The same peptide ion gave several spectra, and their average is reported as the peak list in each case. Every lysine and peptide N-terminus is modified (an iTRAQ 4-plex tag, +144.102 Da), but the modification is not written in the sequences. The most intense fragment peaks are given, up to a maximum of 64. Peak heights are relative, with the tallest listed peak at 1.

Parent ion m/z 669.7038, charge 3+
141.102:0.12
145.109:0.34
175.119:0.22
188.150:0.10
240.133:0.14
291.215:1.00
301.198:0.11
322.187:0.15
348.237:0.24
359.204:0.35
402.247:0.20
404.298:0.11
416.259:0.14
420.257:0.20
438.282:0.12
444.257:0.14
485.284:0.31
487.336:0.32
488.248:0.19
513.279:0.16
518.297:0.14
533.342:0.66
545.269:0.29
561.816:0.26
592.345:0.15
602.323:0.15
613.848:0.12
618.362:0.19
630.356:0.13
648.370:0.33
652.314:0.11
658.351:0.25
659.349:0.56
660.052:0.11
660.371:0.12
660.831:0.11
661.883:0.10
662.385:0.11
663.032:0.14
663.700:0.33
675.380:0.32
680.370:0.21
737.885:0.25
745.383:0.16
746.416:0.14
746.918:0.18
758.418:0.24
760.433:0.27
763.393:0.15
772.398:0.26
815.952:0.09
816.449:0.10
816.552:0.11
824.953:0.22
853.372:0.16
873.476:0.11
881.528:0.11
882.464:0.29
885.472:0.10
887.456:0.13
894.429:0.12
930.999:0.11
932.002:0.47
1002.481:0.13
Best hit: VDEGINISKDDLEK, probability 0.99
Monoisotopic mass: 2006.0897 Da
Backbone bonds with an ion: 13 of 13
Fragment ions:
145.109 → intact tag
291.215 → y_1
359.204 → b_2
402.247 → y_2-H2O
420.257 → y_2
488.248 → b_3
518.297 → y_6^2+
533.342 → y_3
545.269 → b_4
561.816 → y_7^2+
613.848 → b_9-H2O^2+
618.362 → y_8^2+
630.356 → y_4-H2O
648.370 → y_4
658.351 → b_5
663.700 → p-H2O^3+
675.380 → y_9^2+
680.370 → b_10^2+
737.885 → b_11^2+
745.383 → y_5-H2O
760.433 → y_11^2+
763.393 → y_5
772.398 → b_6
815.952 → y_12-H2O^2+
816.449 → y_12-H2O^2+ isotope
824.953 → y_12^2+
882.464 → y_13^2+
885.472 → b_7

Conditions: Source species: Plasmodium falciparum. Fragmentation was done with HCD.